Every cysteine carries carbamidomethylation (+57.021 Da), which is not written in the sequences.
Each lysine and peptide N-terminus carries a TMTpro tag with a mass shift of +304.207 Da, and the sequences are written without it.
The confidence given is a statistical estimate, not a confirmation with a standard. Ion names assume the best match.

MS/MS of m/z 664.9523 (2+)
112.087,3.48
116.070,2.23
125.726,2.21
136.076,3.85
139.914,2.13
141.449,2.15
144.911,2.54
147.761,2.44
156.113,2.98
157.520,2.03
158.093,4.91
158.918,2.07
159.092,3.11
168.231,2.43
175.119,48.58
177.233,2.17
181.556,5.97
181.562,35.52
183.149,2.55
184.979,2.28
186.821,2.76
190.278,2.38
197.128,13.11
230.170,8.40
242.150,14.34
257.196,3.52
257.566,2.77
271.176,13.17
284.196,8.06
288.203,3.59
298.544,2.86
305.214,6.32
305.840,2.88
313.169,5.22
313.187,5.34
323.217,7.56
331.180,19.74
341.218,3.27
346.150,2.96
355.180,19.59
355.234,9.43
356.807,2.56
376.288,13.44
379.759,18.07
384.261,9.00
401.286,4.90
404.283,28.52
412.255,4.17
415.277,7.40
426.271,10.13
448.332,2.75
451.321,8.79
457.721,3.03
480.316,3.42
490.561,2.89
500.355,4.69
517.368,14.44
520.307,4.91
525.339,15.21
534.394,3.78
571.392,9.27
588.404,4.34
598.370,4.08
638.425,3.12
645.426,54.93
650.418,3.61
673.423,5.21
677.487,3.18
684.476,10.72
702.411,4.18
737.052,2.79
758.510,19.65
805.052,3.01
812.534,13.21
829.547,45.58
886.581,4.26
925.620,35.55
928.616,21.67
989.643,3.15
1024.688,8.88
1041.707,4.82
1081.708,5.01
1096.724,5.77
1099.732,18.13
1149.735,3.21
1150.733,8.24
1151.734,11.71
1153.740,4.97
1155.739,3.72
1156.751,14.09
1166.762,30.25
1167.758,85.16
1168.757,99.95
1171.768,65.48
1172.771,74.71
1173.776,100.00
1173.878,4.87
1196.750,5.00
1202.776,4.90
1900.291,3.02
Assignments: 112.087 is R-17 immonium; 158.093 is y1-17; 175.119 is y1; 271.176 is y2-17; 284.196 is IAV internal; 288.203 is y2; 305.214 is tag ion; 313.187 is QIA internal; 355.234 is LQI internal; 376.288 is a1; 384.261 is y3-17; 401.286 is y3; 404.283 is b1; 412.255 is QIAV internal; 426.271 is LQIA internal; 500.355 is y4; 517.368 is b2; 571.392 is y5; 645.426 is b3; 684.476 is y6; 758.510 is b4; 812.534 is y7; 829.547 is b5; 925.620 is y8; 928.616 is b6; 1041.707 is b7
Best hit: VLQIAVILR (prob. 99%)
Mass error: +1.8 ppm
Intensity explained: 32%
Bonds covered: 8 of 8
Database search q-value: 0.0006
Source protein: AT-rich interactive domain-containing protein 2 (ARID2, Q68CP9)
Species: Homo sapiens

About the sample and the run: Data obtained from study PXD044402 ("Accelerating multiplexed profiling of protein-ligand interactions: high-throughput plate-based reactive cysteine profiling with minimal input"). The specimen is from Homo sapiens. Experimental condition: strain: HEK293T; material: cell lysate; extract: DBIA-labelled cysteine peptides, streptavidin enrichment. The digestion used trypsin. Fragment spectra were generated by HCD and measured on Orbitrap Eclipse.